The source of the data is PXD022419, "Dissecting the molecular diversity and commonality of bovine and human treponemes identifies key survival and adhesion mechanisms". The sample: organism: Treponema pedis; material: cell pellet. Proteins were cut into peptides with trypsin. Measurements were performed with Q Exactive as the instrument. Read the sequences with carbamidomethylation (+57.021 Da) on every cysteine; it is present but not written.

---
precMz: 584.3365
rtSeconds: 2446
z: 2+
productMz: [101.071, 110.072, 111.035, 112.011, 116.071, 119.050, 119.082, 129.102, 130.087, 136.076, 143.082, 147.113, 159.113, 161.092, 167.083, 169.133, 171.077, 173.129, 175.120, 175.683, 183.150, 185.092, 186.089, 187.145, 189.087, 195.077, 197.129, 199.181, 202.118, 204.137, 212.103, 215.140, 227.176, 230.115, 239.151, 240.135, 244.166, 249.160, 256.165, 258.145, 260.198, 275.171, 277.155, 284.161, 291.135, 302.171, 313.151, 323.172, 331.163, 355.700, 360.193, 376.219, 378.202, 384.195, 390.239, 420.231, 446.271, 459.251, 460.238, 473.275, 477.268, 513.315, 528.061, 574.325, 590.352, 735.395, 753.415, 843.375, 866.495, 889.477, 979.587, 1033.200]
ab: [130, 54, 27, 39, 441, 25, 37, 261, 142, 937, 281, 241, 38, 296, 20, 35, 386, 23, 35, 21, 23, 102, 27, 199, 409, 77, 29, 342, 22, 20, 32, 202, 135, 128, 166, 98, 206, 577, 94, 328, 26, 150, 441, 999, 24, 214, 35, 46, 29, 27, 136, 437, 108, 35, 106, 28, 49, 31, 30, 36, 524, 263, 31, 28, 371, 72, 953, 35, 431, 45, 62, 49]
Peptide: STLIYLTTQK [high]
Molecular formula: C53H90N12O17; Precursor error: +3.2 ppm; Bonds covered: 8 of 9; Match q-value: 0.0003; Source protein: Uncharacterized protein (TPE_0432, S5ZY47); Residues whose order the peaks leave open: S1-T2
Marked peaks: 147.113 (y(1)); 275.171 (y(2)); 376.219 (y(3)); 477.268 (y(4)); 590.352 (y(5)); 753.415 (y(6)); 866.495 (y(7)); 979.587 (y(8)); 189.087 (b(2)); 302.171 (b(3)); 129.102 (y(1)-H2O); 130.087 (y(1)-NH3); 258.145 (y(2)-NH3); 460.238 (y(4)-NH3); 171.077 (b(2)-H2O); 284.161 (b(3)-H2O); 161.092 (a(2)); 187.145 (int. TL-CO); 197.129 (int. TL-H2O); 199.181 (int. LI-CO); 202.118 (int. TQ-CO); 212.103 (int. TQ-H2O); 215.140 (int. TL); 227.176 (int. LI); 230.115 (int. TQ); 249.160 (int. IY-CO); 277.155 (int. IY); 313.151 (int. TTQ-H2O); 331.163 (int. TTQ); 360.193 (int. YLT-H2O); 378.202 (int. YLT); 390.239 (int. LIY); 101.071 (Imm-Q); 136.076 (Imm-Y)